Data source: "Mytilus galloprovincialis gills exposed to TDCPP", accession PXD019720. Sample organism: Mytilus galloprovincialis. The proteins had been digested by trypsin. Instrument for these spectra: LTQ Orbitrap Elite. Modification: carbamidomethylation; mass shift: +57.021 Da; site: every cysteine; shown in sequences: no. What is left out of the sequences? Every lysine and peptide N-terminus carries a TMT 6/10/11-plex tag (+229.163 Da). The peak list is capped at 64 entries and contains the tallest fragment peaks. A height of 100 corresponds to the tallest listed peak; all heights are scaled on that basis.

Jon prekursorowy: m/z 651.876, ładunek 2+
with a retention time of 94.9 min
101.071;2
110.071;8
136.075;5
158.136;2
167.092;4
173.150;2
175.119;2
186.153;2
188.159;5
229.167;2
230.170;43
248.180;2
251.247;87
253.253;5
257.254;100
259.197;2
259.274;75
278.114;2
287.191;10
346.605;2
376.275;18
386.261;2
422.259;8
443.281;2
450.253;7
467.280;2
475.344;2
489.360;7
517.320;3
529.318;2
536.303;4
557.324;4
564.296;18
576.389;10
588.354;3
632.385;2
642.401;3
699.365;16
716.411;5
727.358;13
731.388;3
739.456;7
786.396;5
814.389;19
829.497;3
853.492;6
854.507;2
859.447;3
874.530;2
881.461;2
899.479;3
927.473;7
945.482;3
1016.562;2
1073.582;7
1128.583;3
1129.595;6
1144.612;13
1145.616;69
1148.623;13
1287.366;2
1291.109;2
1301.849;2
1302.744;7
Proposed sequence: GYNYSLK
Match probability: 99%
Mods: only the fixed ones
Cleavages seen: 6 of 6
Observed mass: 1301.737 Da
Assignments: Imm-Y (136.08), intact tag (230.17), a1 (259.20), b1 (287.19), y1 (376.28), a2 (422.26), b2 (450.25), y2 (489.36), a3 (536.30), b3 (564.30), y3 (576.39), a4 (699.37), b4 (727.36), y4 (739.46), a5 (786.40), b5 (814.39), y5 (853.49), a6 (899.48), b6 (927.47), y6 (1016.56), precursor (1302.74)